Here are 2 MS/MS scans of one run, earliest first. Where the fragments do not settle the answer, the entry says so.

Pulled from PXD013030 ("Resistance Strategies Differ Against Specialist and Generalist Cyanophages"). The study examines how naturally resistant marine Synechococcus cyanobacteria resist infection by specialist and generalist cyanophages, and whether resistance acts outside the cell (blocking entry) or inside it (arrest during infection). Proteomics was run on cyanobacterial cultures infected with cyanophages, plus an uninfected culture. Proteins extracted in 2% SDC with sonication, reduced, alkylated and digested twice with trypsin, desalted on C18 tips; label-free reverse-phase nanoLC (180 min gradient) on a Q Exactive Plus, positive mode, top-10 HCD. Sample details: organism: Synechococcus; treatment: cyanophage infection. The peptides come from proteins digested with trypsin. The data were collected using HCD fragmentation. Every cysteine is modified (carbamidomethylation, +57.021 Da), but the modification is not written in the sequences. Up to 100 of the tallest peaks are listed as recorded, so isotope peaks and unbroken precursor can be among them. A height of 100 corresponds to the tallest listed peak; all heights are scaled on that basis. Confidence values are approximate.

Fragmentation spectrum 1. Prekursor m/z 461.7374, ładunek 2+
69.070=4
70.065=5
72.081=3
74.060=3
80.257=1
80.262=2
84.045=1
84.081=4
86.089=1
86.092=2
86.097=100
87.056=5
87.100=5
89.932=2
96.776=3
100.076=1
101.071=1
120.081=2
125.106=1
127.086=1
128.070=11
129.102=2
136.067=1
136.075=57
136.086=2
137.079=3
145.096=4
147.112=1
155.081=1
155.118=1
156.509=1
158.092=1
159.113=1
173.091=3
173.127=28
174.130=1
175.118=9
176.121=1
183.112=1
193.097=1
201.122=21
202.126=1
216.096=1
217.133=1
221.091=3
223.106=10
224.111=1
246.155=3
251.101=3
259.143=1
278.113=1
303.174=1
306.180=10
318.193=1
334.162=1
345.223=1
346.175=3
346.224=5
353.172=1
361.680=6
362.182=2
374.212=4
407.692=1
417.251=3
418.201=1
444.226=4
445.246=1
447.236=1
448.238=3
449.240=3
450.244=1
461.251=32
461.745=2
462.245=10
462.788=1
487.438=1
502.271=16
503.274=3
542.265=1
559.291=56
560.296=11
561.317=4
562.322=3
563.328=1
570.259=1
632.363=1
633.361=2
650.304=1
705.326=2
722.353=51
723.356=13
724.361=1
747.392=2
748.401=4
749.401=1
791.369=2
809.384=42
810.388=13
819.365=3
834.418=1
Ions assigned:
mz,ion
84.045,immonium Q-NH3
86.097,immonium L/I
87.100,immonium L/I isotope
101.071,immonium Q
136.075,immonium Y
137.079,immonium Y isotope
158.092,y1-NH3
173.127,a2
174.130,a2 isotope
175.118,y1
176.121,y1 isotope
183.112,b2-H2O
193.097,int. YG-CO
201.122,b2
202.126,b2 isotope
221.091,int. YG
223.106,int. SY-CO
224.111,int. SY-CO isotope
246.155,y2
251.101,int. SY
278.113,int. YGG
346.175,b3-H2O
361.680,y7++
362.182,y7++ isotope
374.212,y3
445.246,y4
502.271,y5
503.274,y5 isotope
542.265,y6-NH3
559.291,y6
560.296,y6 isotope
705.326,y7-NH3
722.353,y7
723.356,y7 isotope
724.361,y7 2nd isotope
791.369,y8-H2O
809.384,y8
810.388,y8 isotope
Best hit: ISYGGAQAR (confidence 99%)

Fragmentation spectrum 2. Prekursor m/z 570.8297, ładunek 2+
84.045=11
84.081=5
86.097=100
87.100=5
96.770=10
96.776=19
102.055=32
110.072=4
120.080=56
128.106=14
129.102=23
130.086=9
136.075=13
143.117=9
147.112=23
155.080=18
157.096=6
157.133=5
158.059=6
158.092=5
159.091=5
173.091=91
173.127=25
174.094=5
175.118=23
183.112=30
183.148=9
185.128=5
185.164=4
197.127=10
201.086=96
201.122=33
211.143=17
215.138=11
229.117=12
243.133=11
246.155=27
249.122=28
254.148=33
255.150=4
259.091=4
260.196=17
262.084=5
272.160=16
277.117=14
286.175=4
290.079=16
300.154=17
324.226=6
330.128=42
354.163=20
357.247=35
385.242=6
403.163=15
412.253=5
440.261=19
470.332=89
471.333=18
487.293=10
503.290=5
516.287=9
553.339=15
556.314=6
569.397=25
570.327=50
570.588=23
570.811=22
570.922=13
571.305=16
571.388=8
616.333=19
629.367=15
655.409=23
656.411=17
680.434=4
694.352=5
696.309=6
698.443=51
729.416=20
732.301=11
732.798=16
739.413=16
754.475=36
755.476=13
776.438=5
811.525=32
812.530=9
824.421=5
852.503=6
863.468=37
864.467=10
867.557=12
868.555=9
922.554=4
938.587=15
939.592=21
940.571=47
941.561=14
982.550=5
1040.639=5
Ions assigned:
mz,ion
84.045,immonium E-H2O
84.081,immonium K-NH3
86.097,immonium L/I
87.100,immonium L/I isotope
102.055,immonium E
129.102,y1-H2O
130.086,y1-NH3
147.112,y1
173.091,a2
174.094,a2 isotope
201.086,b2
260.196,y2
324.226,int. PLL
330.128,b3
470.332,y4
471.333,y4 isotope
680.434,y6-H2O
698.443,y6
811.525,y7
812.530,y7 isotope
922.554,y8-H2O
940.571,y8
Best hit: AEELEVPLLK (confidence 80%); else something unlisted (confidence 20%)
Looks chimeric with: VTALVANLPIK/2 at m/z 569.86, with b2 201.122, b3 272.160, y3 357.247, b4 385.242, y6 655.409, y7 754.475, y8 867.557